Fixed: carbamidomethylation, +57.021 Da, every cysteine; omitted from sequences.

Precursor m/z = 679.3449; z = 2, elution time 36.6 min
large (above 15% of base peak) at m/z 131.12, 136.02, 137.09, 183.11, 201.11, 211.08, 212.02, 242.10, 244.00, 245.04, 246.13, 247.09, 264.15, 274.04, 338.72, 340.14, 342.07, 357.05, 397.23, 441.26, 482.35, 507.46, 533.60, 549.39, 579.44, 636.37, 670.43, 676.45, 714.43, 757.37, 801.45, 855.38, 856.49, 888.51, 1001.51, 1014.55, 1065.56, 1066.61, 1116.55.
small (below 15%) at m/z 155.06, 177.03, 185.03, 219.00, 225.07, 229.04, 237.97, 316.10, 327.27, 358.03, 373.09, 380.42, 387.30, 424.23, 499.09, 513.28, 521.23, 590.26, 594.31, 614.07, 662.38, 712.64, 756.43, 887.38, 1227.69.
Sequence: LQDLSSCITQGK[Label:13C(6)15N(2)] (confidence 99%)
Mods: a heavy SILAC label on K12 | Molecular formula: C49[13C]6H96N14[15N]2O21S | Calculated monoisotopic mass: 1356.6799 Da | Matched intensity: 33% | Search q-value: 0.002 | Species: Homo sapiens | Order not shown by the fragments: L1-Q2, C7-I8, T9-G11
Fragment ions: y(1) (155.06); y(4) (441.26); y(6) (714.43); y(7) (801.45); y(8) (888.51); y(9) (1001.51); y(10) (1116.55); b(2) (242.10); b(3) (357.05); y(4)-NH3 (424.23); b(2)-NH3 (225.07); b(3)-NH3 or y(3) (340.14); precursor-H2O 2+ (670.43); b(3) 13C (358.03)

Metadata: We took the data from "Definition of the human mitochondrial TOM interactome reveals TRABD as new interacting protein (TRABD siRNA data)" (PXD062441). Organism: Homo sapiens. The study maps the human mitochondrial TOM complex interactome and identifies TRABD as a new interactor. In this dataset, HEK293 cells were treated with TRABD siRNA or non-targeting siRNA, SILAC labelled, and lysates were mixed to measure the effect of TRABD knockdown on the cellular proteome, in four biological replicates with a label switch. SILAC-labelled HEK293 Flp-In T-REx cells, siRNA knockdown for 72 h, equal lysate amounts mixed, urea lysis, reduction/alkylation, tryptic in-solution digestion; Vanquish Neo UHPLC coupled to Orbitrap Ascend Tribrid. Sample conditions: strain: HEK293 Flp-In T-REx; material: whole cell lysate; medium: SILAC DMEM high glucose with 10% dialyzed FBS; time: 72 h after siRNA transfection; silac mix: TRABD siRNA versus non-targeting siRNA. Enzyme used for proteolysis: trypsin. MS instrument: Orbitrap Ascend | fragmentation: HCD. The fragment scans are low resolution (about ±0.5 m/z).